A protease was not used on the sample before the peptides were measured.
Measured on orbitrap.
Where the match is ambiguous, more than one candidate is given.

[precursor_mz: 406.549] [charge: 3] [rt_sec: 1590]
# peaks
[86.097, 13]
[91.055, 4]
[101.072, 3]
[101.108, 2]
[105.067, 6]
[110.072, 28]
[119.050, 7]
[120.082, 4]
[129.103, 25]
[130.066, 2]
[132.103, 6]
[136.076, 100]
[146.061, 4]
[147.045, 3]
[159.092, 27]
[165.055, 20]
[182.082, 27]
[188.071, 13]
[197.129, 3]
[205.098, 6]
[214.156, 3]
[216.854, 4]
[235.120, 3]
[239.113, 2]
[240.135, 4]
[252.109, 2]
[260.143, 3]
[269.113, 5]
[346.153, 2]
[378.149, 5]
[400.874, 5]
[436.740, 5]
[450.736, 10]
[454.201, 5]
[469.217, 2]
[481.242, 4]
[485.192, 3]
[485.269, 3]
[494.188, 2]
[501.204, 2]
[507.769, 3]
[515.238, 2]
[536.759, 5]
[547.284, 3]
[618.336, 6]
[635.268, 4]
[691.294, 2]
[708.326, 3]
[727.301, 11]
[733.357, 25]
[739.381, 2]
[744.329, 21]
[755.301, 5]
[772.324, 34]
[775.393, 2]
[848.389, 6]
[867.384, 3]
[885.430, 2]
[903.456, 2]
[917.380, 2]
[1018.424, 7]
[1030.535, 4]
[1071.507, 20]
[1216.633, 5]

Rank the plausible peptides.
KQIDDRKEW (secure)

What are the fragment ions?
86.097 -> imm(L/I), 101.072 -> imm(Q), 101.108 -> a(1), 159.092 -> imm(W), 205.098 -> y(1), 240.135 -> b(2)-NH3, 400.874 -> p-NH3+++, 481.242 -> y(7)++, 485.269 -> b(4), 536.759 -> y(8)-NH3++, 618.336 -> y(4), 733.357 -> y(5), 739.381 -> b(6)-NH3, 848.389 -> y(6), 1071.507 -> y(8)-H2O

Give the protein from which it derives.
DNA topoisomerase 2-alpha (TOP2A, P11388), residues 656 to 664.

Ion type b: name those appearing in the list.
b4.

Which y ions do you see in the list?
y1, y4, y5, y6 and y7.

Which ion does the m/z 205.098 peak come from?
For m/z 205.098, the assignment is y(1): the last residue (W), charge 1+.